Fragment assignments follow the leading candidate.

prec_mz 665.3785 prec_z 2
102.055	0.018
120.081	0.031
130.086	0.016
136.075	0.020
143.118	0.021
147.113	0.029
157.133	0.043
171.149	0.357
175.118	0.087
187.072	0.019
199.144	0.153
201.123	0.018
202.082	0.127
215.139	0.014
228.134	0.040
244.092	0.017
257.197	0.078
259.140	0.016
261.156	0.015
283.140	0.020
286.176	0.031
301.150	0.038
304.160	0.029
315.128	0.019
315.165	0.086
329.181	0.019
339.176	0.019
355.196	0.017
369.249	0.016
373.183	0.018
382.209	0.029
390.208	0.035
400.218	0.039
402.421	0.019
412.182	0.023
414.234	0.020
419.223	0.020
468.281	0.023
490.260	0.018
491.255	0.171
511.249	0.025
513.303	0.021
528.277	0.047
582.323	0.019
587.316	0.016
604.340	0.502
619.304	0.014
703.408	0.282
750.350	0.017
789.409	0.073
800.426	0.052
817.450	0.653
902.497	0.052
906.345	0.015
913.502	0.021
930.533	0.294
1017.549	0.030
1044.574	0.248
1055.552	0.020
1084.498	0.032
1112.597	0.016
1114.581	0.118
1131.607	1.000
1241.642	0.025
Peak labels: y1 175.118, y3 390.208, y4 491.255, y5 604.340, y6 703.408, y7 817.450, y8 930.533, y9 1044.574, y10 1131.607, b2 199.144, b3 286.176, b4 400.218, b5 513.303, y2-NH3 259.140, y3-NH3 373.183, y5-NH3 587.316, y7-NH3 800.426, y8-NH3 913.502, y10-NH3 1114.581, b4-H2O 382.209, a2 171.149, int SN 202.082, int LT 215.139, int NL 228.134, int VSN-H2O 283.140, int VSN 301.150, int SNL 315.165, int LTN 329.181, int VSNL 414.234
Proposed peptides:
- VVSNLNVLTNTR | near certain
PTMs: none | Elemental formula: C56H100N18O19 | Theoretical neutral mass: 1328.7412 Da | Intensity explained: 83% | Backbone bonds with an ion: 9 of 11 | Order not shown by the fragments: N10-T11

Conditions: Sample source (organism): Schistosoma mansoni. Sample details: material: esophageal fragment of adult worm; time: adult, 45 days after mouse infection. The peptides result from digestion with trypsin. Measurements were performed with Q Exactive HF as the instrument.